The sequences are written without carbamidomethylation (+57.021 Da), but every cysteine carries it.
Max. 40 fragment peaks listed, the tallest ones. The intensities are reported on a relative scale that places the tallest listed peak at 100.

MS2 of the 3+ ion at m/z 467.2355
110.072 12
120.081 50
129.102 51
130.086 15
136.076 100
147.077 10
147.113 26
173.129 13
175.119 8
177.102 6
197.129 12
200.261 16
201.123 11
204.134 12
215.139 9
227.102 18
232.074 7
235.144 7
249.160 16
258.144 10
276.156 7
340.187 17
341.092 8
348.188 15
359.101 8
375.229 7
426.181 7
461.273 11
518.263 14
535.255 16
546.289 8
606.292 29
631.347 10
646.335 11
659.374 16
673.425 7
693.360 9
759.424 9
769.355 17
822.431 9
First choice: KYPEIYACVEK
Certainty: 99%
Molecular formula: C64H98N14O19S; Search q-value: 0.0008; Source protein: Uncharacterized protein (GEV33_014268, A0A8J6LD58); Location: 116-126; Taxon: Tenebrio molitor; Neutral mass: 1398.685 Da; Order taken from the database: K1-E4
Peak annotations: y1-H2O 129.102 | y1-NH3 130.086 | imm Y 136.076 | y1 147.113 | y2-H2O 258.144 | y2 276.156 | internal PEI 340.187 | y3 375.229 | b4 518.263 | y4 535.255 | y5 606.292 | b5 631.347 | y6 769.355

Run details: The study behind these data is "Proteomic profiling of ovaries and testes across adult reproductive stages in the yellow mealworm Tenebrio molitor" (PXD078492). Taxon: Tenebrio molitor. The sample: material: ovary; time: 1 days post-eclosion. Protease used: trypsin. Mass spectrometer Q Exactive HF, fragmentation HCD.